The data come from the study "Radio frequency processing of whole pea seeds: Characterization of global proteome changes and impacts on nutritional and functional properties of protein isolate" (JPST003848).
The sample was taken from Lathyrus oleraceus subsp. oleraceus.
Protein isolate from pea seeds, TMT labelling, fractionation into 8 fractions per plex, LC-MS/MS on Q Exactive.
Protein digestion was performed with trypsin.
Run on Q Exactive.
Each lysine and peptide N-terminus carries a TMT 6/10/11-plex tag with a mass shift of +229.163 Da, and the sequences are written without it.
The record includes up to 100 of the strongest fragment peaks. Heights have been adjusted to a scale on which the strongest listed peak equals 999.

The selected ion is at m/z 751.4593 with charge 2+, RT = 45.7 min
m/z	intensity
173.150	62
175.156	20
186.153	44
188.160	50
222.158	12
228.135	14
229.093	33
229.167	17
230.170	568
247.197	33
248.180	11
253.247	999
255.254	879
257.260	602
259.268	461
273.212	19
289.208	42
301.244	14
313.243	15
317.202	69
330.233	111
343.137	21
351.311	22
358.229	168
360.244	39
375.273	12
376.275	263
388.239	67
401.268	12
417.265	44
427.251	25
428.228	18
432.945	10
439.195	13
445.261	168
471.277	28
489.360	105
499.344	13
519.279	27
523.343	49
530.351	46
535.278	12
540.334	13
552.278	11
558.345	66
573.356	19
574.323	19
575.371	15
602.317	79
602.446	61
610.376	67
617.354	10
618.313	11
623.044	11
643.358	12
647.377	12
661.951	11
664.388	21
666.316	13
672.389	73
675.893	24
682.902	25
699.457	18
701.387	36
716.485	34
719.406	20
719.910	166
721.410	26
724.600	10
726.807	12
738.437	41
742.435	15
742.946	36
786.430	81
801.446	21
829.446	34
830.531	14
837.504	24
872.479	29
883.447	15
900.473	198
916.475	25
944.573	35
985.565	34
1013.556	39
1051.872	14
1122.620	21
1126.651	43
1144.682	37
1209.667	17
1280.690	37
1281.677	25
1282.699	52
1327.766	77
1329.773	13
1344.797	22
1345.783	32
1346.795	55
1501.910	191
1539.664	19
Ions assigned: 230.170 = tag ion, 330.233 = a1+, 343.137 = int NNN, 358.229 = b1+, 376.275 = y1+, 417.265 = a2+, 427.251 = b2-H2O+, 445.261 = b2+, 489.360 = y2+, 530.351 = a3+, 540.334 = b3-H2O+, 558.345 = b3+, 602.446 = y3+, 672.389 = b4+, 699.457 = y4-NH3+, 716.485 = y4+, 742.946 = precursor-NH3++, 786.430 = b5+, 830.531 = y5+, 872.479 = a6+, 883.447 = b6-NH3+, 900.473 = b6+, 944.573 = y6+, 985.565 = a7+, 1013.556 = b7+, 1126.651 = b8+, 1144.682 = y8+, 1501.910 = precursor+
Putative peptide: QSLNNNLLK, secure, 99%
Mods: only the fixed ones | Theoretical neutral mass: 1500.9030 Da | Share of listed intensity explained: 34% | Cleavages seen: 8 of 8 | Measured neutral mass: 1500.904 Da | Order not fixed by the main ion series: none